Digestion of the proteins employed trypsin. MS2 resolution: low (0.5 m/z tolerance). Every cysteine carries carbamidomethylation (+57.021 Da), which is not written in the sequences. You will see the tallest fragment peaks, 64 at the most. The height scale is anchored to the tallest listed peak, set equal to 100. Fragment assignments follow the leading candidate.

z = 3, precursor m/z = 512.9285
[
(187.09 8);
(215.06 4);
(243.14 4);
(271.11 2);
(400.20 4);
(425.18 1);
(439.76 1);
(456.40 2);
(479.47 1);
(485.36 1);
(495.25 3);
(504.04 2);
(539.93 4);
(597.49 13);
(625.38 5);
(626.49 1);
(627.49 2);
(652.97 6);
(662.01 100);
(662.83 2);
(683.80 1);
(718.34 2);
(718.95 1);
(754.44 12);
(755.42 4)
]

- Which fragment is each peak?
  187.09: a2; 215.06: b2; 495.25: y9-18^2; 539.93: y10^2; 597.49: y11^2; 627.49: b12^2; 652.97: y12-18^2; 662.01: y12^2

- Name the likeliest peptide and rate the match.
  TLEDAEALAHAMVR[Label:13C(6)15N(4)], 99%